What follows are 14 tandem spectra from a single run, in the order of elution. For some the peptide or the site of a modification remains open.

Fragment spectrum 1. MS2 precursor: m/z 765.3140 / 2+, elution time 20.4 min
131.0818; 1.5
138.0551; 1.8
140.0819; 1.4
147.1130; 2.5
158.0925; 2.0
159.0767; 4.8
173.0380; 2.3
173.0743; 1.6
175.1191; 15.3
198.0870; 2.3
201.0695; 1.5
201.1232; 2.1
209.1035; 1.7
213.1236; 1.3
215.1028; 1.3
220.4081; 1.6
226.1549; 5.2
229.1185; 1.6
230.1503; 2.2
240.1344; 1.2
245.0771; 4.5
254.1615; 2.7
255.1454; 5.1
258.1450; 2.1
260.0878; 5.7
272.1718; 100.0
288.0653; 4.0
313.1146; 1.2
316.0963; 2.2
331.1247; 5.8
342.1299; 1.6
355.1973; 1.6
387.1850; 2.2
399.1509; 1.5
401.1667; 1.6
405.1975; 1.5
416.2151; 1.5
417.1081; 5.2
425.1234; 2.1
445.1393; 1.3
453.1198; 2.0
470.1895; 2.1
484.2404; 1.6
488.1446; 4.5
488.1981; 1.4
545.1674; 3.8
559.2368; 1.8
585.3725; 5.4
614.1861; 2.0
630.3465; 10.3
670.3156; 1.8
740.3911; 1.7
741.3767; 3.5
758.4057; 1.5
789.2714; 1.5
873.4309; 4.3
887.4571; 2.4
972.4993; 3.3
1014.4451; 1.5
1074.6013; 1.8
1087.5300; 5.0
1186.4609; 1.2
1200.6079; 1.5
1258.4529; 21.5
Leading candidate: M(ox)AD(-h2o)EAGSEAGPEDPR
Reliability: 65%
Lower-ranked matches: M(ox)ADE(-h2o)AGSEAGPEDPR (confidence 15%)
Observed mass: 1528.613 Da
Matched peaks, taking the likeliest candidate:
  158.0925 y1-NH3+
  175.1191 y1+
  201.0695 b2-H2O+
  245.0771 int ED
  254.1615 y2-H2O+
  255.1454 y2-NH3+
  272.1718 y2+
  316.0963 b3+
  342.1299 int PED
  399.1509 int GPED
  445.1393 b4+
  670.3156 y6+
  789.2714 b8+
  1014.4451 y10+
  1258.4529 b13+

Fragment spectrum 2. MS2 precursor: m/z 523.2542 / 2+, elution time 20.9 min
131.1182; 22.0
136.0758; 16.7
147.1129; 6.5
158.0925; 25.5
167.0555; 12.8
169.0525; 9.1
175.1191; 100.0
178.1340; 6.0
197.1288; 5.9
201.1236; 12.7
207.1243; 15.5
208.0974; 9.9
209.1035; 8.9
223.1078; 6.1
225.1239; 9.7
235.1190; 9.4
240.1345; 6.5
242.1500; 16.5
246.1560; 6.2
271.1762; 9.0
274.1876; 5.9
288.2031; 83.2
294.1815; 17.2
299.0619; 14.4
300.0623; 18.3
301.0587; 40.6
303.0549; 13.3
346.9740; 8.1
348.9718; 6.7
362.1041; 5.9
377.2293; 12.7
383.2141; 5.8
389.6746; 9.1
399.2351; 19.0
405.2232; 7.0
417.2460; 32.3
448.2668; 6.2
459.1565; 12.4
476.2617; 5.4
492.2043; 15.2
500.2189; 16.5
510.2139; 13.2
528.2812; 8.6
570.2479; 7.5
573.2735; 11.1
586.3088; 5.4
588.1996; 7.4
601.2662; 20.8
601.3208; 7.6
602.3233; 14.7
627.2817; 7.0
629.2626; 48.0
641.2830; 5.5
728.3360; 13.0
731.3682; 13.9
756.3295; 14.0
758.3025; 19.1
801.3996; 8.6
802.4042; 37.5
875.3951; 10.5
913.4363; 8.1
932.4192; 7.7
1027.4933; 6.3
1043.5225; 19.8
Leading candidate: LGPHAEELR with an aluminium ion in place of three protons (+23.958 Da); the site is not settled
Reliability: 90%
Protein's organism: Equus caballus
Observed mass: 1044.494 Da
Matched peaks:
  158.0925 y1-NH3+
  175.1191 y1+
  271.1762 y2-NH3+
  288.2031 y2+
  362.1041 int HAE(al)
  377.2293 a4+
  389.6746 y6++
  399.2351 y3-H2O+
  405.2232 b4+
  417.2460 y3+
  448.2668 a5+
  459.1565 int PHAE(al)
  476.2617 b5+
  570.2479 y4+
  588.1996 int PHAE(al)E
  601.2662 a6+
  629.2626 b6+
  641.2830 y5+
  758.3025 b7+
  875.3951 y7+
  932.4192 y8+

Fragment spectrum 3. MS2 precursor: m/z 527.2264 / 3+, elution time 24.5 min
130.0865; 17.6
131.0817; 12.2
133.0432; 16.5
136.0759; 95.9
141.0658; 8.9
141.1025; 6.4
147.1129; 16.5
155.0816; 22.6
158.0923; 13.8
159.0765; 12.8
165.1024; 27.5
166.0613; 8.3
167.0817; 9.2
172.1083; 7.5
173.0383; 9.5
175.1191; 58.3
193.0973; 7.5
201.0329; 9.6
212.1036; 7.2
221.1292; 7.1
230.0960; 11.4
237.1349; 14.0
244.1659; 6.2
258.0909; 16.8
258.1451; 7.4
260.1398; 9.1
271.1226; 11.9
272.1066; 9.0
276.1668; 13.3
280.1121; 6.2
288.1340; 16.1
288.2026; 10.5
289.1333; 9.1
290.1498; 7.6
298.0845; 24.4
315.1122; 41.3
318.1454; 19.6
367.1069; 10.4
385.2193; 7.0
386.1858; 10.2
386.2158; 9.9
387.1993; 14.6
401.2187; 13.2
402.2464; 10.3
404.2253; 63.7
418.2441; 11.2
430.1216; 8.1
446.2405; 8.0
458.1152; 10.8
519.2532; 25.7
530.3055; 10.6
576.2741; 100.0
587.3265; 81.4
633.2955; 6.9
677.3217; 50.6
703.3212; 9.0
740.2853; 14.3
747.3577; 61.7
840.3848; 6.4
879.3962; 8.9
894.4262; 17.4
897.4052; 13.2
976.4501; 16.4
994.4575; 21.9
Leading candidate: C(pyrocam)GPC(cam)KPGYTGDQTR
Reliability: 75%
Observed mass: 1578.657 Da
Matched peaks:
  131.0817 int TG-CO
  133.0432 imm(C(cam))
  136.0759 imm(Y)
  141.0658 int TG-H2O
  155.0816 int GP
  158.0923 y1-NH3+
  159.0765 int TG
  173.0383 a2+
  175.1191 y1+
  201.0329 b2+
  230.0960 int PC(cam)-CO
  258.0909 int PC(cam)
  276.1668 y2+
  289.1333 int C(cam)K
  298.0845 b3+
  315.1122 int GPC(cam)
  318.1454 int PGY
  386.1858 int PC(cam)K
  386.2158 y3-H2O+
  387.1993 y3-NH3+
  404.2253 y3+
  430.1216 a4+
  446.2405 int KPGY
  458.1152 b4+
  519.2532 y4+
  576.2741 y5+
  677.3217 y6+
  703.3212 int PC(cam)KPGY
  740.2853 b7+
  840.3848 y7+
  879.3962 y8-H2O+
  897.4052 y8+
  976.4501 y9-H2O+
  994.4575 y9+

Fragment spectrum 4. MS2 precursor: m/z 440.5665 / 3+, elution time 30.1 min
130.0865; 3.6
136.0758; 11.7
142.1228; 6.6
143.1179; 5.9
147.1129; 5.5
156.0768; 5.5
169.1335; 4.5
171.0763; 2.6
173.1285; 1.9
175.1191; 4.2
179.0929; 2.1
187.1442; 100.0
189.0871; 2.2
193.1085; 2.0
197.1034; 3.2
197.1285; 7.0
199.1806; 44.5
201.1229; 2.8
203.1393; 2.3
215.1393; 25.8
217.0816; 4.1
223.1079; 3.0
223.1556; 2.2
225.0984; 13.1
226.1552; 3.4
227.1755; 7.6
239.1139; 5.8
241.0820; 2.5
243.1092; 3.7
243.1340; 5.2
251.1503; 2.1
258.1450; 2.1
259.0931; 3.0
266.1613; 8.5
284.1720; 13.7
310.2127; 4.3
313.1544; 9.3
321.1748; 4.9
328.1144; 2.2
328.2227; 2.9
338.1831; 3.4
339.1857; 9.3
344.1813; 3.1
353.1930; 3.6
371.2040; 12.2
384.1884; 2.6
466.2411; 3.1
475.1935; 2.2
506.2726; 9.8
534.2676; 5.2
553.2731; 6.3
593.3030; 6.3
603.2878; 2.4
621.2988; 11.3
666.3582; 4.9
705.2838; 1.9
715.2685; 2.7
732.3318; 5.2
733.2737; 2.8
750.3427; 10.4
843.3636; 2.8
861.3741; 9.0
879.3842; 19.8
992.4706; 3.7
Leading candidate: not identified
Observed mass: 1318.678 Da

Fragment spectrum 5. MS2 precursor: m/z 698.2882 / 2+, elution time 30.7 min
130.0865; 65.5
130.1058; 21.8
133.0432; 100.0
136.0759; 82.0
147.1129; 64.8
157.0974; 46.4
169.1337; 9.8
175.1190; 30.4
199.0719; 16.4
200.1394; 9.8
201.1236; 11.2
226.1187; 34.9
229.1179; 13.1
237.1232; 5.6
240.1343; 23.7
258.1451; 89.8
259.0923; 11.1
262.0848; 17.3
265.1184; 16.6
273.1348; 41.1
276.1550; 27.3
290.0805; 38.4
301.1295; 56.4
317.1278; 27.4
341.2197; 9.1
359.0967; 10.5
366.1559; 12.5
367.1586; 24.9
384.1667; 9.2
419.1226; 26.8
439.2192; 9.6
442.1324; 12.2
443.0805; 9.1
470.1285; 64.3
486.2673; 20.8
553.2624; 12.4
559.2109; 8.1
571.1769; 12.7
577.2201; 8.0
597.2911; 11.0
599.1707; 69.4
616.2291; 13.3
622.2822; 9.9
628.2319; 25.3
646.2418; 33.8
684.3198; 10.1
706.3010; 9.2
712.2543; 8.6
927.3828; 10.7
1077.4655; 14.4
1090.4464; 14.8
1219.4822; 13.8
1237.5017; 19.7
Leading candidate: GVC(cam)EEISGTYEK plus an aluminium ion in place of three protons (+23.958 Da), site not determined
Reliability: 90%
Protein's organism: Equus caballus
Observed mass: 1394.562 Da
Matched peaks:
  130.0865 y1-NH3+
  133.0432 imm(C(cam))
  136.0759 imm(Y)
  147.1129 y1+
  157.0974 b2+
  201.1236 int IS
  237.1232 int TY-CO
  258.1451 y2-H2O+
  265.1184 int TY
  276.1550 y2+
  317.1278 b3+
  439.2192 y3+
  442.1324 a4+
  443.0805 int C(cam)E(al)E
  470.1285 b4+
  571.1769 a5+
  597.2911 y5+
  599.1707 b5+
  684.3198 y6+
  712.2543 b6+

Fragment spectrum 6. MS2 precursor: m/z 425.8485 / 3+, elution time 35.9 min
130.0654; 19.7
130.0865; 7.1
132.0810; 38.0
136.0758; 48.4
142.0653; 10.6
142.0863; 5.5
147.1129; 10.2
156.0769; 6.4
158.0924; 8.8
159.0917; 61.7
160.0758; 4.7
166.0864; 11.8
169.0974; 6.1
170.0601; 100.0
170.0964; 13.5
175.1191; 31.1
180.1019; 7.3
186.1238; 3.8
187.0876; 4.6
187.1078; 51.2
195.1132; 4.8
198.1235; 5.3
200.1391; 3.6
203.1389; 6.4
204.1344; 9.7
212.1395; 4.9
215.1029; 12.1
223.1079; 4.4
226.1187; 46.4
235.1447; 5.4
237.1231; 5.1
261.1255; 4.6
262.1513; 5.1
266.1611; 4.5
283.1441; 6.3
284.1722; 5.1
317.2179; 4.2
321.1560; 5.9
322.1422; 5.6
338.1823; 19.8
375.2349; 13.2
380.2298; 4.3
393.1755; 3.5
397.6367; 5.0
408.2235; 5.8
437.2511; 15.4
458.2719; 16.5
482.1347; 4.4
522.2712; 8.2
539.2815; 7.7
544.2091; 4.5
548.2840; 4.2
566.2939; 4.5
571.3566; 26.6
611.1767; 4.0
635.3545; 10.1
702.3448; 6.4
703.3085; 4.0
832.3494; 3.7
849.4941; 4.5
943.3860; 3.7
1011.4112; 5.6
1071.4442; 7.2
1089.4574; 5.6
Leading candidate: WQEEVEVYR and a calcium ion in place of two protons (+37.947 Da), position not fixed by the fragments
Reliability: 90%
Protein's organism: Equus caballus
Observed mass: 1274.524 Da
Matched peaks:
  136.0758 imm(Y)
  158.0924 y1-NH3+
  159.0917 imm(W)
  175.1191 y1+
  321.1560 y2-NH3+
  338.1823 y2+
  437.2511 y3+
  548.2840 y4-H2O+
  566.2939 y4+
  611.1767 b4+
  832.3494 y6+
  943.3860 y7-H2O+
  1071.4442 y8-H2O+
  1089.4574 y8+

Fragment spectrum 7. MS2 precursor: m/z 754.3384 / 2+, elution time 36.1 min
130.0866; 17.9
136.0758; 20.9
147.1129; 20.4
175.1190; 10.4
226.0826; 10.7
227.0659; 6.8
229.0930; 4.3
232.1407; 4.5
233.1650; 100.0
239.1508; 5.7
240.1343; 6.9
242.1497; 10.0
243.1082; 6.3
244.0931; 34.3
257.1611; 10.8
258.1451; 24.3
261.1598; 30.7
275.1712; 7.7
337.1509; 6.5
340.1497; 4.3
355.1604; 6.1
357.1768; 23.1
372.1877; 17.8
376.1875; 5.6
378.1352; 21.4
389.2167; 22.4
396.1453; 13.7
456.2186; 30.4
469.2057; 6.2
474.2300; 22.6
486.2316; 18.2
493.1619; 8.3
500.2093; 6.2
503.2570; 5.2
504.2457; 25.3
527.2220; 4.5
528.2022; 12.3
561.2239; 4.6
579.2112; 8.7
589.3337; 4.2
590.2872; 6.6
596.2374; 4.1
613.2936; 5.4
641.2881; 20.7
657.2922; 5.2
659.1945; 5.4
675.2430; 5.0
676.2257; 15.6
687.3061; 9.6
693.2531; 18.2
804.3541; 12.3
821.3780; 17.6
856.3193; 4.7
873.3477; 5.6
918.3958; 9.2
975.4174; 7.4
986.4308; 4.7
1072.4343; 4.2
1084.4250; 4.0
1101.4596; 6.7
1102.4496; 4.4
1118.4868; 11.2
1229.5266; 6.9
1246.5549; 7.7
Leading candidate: FLQDIYNSNNQK, carrying an aluminium ion in place of three protons (+23.958 Da) at an undetermined site
Reliability: 90%
Protein's organism: Equus caballus
Observed mass: 1506.662 Da
Matched peaks:
  130.0866 y1-NH3+
  136.0758 imm(Y)
  147.1129 y1+
  229.0930 int NN
  233.1650 a2+
  242.1497 int LQ
  243.1082 int NQ
  257.1611 y2-H2O+
  258.1451 y2-NH3+
  261.1598 b2+
  275.1712 y2+
  372.1877 b3-NH3+
  389.2167 b3+
  486.2316 y4-NH3+
  500.2093 a4+
  503.2570 y4+
  528.2022 b4+
  590.2872 y5+
  613.2936 a5+
  641.2881 b5+
  687.3061 y6-NH3+
  804.3541 b6+
  918.3958 b7+
  1101.4596 b9-H2O+
  1102.4496 b9-NH3+

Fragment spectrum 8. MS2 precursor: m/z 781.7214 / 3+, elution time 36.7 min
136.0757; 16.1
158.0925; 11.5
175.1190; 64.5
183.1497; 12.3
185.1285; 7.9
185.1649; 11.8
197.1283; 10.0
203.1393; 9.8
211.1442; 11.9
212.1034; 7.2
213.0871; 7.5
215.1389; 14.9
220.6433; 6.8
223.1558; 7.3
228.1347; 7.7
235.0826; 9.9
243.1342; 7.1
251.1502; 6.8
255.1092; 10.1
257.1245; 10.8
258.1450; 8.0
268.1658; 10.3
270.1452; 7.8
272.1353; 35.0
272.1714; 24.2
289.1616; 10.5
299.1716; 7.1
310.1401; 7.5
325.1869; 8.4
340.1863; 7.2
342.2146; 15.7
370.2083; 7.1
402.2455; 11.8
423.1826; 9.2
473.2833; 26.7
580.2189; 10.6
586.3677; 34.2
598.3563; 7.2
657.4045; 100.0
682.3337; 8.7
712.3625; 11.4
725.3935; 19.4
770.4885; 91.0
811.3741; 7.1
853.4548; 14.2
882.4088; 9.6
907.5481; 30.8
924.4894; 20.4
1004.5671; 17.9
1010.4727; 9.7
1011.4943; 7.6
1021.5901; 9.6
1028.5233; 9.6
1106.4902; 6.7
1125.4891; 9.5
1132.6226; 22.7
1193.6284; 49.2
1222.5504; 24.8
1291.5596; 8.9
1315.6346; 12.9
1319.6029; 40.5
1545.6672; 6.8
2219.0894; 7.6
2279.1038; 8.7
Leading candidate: LPESERLPC(cam)SENHLALALNR and an aluminium ion in place of three protons (+23.958 Da), position not fixed by the fragments
Reliability: 90%
Protein's organism: Equus caballus
Observed mass: 2342.142 Da
Matched peaks:
  158.0925 y1-NH3+
  175.1190 y1+
  183.1497 a2+
  185.1285 int LA
  211.1442 b2+
  223.1558 int HL-CO
  228.1347 int LN
  251.1502 int HL
  272.1353 y2-NH3+
  289.1616 y2+
  299.1716 int ALN
  340.1863 b3+
  402.2455 y3+
  473.2833 y4+
  580.2189 b5+
  586.3677 y5+
  657.4045 y6+
  770.4885 y7+
  907.5481 y8+
  1004.5671 y9-NH3+
  1021.5901 y9+
  1106.4902 b9+
  1132.6226 y10-H2O+

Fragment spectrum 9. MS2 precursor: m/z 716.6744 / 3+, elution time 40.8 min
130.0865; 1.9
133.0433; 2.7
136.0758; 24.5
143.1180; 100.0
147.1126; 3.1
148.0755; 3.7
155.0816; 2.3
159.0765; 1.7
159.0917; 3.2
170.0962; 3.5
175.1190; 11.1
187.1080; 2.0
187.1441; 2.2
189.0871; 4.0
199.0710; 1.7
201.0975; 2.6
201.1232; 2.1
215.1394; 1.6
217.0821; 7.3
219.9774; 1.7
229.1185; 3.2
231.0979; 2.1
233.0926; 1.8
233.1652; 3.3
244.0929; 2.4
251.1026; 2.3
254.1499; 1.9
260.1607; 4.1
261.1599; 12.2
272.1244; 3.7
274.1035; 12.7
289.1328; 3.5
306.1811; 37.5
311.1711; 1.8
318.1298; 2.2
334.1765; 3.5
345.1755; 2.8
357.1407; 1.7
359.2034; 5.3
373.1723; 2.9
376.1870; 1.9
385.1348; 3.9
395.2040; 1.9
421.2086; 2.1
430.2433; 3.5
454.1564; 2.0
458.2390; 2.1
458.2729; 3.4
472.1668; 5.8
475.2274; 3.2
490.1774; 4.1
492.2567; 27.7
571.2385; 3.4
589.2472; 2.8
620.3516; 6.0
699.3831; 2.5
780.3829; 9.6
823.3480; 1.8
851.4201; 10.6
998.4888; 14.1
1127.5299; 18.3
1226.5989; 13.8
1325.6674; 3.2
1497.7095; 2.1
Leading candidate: (cam)-LYSETGDVVEFAC(cam)KPGYR
Reliability: 75%
Observed mass: 2147.001 Da
Matched peaks:
  133.0433 imm(C(cam))
  136.0758 imm(Y)
  143.1180 a1+
  155.0816 int PG
  159.0765 int TG
  175.1190 y1+
  189.0871 int SE-CO
  199.0710 int SE-H2O
  201.1232 int VE-CO
  217.0821 int SE
  229.1185 int VE
  231.0979 int ET
  233.0926 int YS-H2O
  251.1026 int YS
  272.1244 int GDV
  274.1035 int TGD
  289.1328 int C(cam)K
  306.1811 a2+
  318.1298 int SET
  334.1765 b2+
  373.1723 int TGDV
  376.1870 int VEF
  395.2040 y3+
  421.2086 b3+
  475.2274 y4-NH3+
  492.2567 y4+
  620.3516 y5+
  780.3829 y6+
  823.3480 b7+
  851.4201 y7+
  998.4888 y8+
  1127.5299 y9+
  1226.5989 y10+
  1325.6674 y11+
  1497.7095 y13+

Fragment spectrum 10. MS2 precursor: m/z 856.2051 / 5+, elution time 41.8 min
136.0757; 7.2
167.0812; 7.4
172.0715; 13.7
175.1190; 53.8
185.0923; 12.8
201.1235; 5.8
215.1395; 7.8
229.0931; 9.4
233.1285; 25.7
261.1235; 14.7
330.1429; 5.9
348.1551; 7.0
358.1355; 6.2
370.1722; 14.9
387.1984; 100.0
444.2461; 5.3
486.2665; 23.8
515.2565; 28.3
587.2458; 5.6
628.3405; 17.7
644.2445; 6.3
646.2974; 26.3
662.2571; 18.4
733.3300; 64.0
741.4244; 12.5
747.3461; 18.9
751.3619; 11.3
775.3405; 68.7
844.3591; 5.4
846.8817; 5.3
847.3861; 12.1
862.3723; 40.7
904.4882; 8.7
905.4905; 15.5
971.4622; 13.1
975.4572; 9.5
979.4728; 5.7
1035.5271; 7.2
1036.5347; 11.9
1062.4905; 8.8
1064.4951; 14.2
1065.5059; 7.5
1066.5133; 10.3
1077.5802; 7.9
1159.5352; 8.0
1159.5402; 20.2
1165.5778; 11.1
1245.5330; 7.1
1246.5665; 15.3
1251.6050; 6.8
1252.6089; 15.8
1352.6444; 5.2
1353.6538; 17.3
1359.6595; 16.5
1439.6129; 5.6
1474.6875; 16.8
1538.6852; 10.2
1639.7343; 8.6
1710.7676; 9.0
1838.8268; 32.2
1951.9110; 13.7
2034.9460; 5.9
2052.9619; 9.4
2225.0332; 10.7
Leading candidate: REEC(cam)SIPVC(cam)GGHGVTAQLTPYSSSTKN(deam)LSPSLESC(cam)VPDR
Reliability: 90%
Protein's organism: Equus caballus
Observed mass: 4275.989 Da
Matched peaks:
  136.0757 imm(Y)
  167.0812 int SP-H2O
  175.1190 y1+
  185.0923 int SP
  201.1235 int SI
  215.1395 int LT
  233.1285 int PY-CO
  261.1235 int PY
  330.1429 int PYS-H2O
  348.1551 int PYS
  370.1722 y3-NH3+
  387.1984 y3+
  444.2461 int KN(deam)LS
  486.2665 y4+
  644.2445 b5-H2O+
  646.2974 y5+
  662.2571 b5+
  733.3300 y6+
  747.3461 a6+
  775.3405 b6+
  844.3591 y7-H2O+
  846.8817 b16-H2O++
  862.3723 y7+
  971.4622 b8+
  975.4572 y8+
  1062.4905 y9+
  1064.4951 y19++
  1066.5133 b20-H2O++
  1159.5402 y10+
  1245.5330 b11+
  1246.5665 y11+
  1359.6595 y12+
  1439.6129 b13+
  1474.6875 y13+
  1538.6852 b14+
  1639.7343 b15+
  1710.7676 b16+
  1838.8268 b17+
  1951.9110 b18+
  2034.9460 b19-H2O+
  2052.9619 b19+
  2225.0332 y20+

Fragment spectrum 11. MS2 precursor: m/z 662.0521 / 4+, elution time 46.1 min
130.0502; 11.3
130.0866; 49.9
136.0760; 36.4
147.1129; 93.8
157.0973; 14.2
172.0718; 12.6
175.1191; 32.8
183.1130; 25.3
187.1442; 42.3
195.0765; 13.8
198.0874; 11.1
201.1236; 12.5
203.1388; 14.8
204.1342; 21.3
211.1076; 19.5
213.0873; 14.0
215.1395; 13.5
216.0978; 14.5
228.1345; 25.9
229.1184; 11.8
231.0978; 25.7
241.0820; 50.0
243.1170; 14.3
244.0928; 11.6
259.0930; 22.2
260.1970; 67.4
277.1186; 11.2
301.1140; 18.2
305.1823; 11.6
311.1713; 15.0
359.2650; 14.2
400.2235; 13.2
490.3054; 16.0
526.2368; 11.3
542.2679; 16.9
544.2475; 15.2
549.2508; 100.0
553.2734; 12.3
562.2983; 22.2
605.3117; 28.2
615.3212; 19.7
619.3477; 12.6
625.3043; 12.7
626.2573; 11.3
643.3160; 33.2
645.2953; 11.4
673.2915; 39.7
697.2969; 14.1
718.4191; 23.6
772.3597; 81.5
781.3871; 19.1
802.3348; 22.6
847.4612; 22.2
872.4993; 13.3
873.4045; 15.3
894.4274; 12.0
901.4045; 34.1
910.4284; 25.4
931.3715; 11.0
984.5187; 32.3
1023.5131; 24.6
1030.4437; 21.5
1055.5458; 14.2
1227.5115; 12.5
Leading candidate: VGDRNTEEEEGNEMAHEVEMVIK
Reliability: 75%
Observed mass: 2644.179 Da
Matched peaks:
  130.0866 y1-NH3+
  147.1129 y1+
  157.0973 b2+
  260.1970 y2+
  301.1140 int EGN
  359.2650 y3+
  490.3054 y4+
  542.2679 b5+
  615.3212 a6+
  619.3477 y5+
  625.3043 b6-H2O+
  643.3160 b6+
  718.4191 y6+
  772.3597 b7+
  847.4612 y7+
  873.4045 a8+
  901.4045 b8+
  984.5187 y8+
  1030.4437 b9+

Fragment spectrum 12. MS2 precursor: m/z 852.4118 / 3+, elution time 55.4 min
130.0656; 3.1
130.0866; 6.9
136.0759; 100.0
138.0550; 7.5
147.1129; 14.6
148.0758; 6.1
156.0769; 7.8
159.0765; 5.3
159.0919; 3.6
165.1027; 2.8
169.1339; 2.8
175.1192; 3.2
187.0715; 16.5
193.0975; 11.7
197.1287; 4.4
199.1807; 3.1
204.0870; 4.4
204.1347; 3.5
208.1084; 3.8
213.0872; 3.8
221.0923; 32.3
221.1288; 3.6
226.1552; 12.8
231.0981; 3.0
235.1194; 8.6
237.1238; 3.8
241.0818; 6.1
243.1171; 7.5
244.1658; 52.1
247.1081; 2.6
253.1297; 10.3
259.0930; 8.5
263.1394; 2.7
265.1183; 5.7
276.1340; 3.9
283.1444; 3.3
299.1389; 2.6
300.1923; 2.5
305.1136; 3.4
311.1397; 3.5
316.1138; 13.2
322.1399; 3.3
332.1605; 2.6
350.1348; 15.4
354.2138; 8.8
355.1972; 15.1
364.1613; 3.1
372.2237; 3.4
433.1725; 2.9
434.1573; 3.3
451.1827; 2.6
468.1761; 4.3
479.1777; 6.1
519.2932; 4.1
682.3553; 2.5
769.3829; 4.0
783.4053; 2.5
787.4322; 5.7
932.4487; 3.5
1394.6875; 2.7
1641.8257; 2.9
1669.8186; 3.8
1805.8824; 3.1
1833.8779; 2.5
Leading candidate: YGEEYGELTRPDITFTYFQPK as its M+1 isotope
Reliability: 90%
Protein's organism: Equus caballus
Observed mass: 2554.214 Da (M+1 peak)
Matched peaks:
  130.0866 y1-NH3+
  136.0759 imm(Y)
  147.1129 y1+
  159.0765 int GE-CO
  187.0715 int GE
  193.0975 a2+
  213.0872 int PD
  221.0923 b2+
  226.1552 y2-H2O+
  231.0981 int EE-CO
  237.1238 int TY-CO
  241.0818 int EE-H2O
  244.1658 y2+
  247.1081 int TY-H2O
  259.0930 int EE
  265.1183 int TY
  276.1340 int FQ
  283.1444 int YF-CO
  311.1397 int YF
  316.1138 int GEE
  322.1399 a3+
  350.1348 b3+
  354.2138 y3-H2O+
  355.1972 y3-NH3+
  372.2237 y3+
  451.1827 a4+
  479.1777 b4+
  519.2932 y4+
  682.3553 y5+
  783.4053 y6+

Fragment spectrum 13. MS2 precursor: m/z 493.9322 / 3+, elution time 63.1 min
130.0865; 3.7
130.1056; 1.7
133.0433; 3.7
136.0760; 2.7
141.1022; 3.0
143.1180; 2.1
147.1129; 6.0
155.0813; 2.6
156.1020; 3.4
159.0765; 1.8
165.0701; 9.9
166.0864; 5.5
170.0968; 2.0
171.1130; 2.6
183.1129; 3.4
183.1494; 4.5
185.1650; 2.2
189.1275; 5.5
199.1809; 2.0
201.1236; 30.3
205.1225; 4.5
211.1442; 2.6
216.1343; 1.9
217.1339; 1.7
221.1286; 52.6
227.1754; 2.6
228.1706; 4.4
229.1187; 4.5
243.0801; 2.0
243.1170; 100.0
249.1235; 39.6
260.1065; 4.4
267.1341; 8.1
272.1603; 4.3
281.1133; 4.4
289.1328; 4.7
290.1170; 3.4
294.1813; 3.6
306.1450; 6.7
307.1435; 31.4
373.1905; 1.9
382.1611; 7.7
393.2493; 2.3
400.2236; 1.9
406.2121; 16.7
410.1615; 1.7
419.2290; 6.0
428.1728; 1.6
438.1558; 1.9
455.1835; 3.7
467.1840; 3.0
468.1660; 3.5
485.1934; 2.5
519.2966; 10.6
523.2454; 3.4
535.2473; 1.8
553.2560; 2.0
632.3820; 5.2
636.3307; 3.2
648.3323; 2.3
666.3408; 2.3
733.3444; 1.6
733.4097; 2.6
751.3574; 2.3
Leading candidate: DIASGLIGPLIVC(cam)K and an aluminium ion in place of three protons (+23.958 Da), position not fixed by the fragments
Reliability: 90%
Protein's organism: Equus caballus
Observed mass: 1478.775 Da
Matched peaks:
  130.0865 y1-NH3+
  133.0433 imm(C(cam))
  147.1129 y1+
  289.1328 y2-H2O+
  290.1170 y2-NH3+
  307.1435 y2+
  406.2121 y3+
  468.1660 b5+
  519.2966 y4+
  632.3820 y5+
  733.3444 b8-H2O+
  751.3574 b8+

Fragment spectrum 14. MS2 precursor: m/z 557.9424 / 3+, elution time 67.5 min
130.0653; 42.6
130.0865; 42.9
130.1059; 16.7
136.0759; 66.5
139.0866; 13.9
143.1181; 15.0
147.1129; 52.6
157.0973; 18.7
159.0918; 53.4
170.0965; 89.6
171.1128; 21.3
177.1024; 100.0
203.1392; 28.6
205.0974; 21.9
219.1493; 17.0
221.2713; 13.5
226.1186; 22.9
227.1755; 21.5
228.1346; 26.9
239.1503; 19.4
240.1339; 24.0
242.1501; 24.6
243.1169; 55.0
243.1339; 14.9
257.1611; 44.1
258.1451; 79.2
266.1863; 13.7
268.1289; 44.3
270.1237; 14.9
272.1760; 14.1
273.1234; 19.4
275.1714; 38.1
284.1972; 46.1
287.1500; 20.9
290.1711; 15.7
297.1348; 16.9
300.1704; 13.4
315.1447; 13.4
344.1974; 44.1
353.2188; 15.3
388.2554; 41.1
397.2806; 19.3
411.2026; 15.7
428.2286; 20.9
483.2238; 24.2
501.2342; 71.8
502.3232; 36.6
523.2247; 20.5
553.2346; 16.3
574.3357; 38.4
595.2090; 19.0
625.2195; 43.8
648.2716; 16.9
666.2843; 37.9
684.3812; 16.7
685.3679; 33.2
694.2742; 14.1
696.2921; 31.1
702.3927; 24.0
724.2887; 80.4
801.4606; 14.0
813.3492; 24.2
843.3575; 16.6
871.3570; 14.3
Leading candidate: GFSPPDVFVQWLQK + an aluminium ion in place of three protons (+23.958 Da) (site open)
Reliability: 90%
Protein's organism: Equus caballus
Observed mass: 1670.805 Da
Matched peaks:
  130.0865 y1-NH3+
  147.1129 y1+
  159.0918 imm(W)
  177.1024 a2+
  205.0974 b2+
  257.1611 y2-H2O+
  258.1451 y2-NH3+
  275.1714 y2+
  388.2554 y3+
  428.2286 int QWL
  574.3357 y4+
  625.2195 b6+
  685.3679 y5-NH3+
  696.2921 a7+
  702.3927 y5+
  724.2887 b7+
  801.4606 y6+
  843.3575 a8+
  871.3570 b8+

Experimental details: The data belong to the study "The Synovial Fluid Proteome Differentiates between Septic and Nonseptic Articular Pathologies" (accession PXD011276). The sample was prepared from Equus caballus. The study profiles the equine synovial fluid proteome to find protein markers that separate septic from non-septic joint disease, and osteoarthritis from osteochondrosis. Synovial fluid from clinically diagnosed horses and from healthy abattoir joints was compared by label-free quantitative proteomics. The runs here cover the healthy, osteoarthritis and osteochondrosis groups. Peptides were produced with trypsin as the protease. Mass spectrometer: Q Exactive.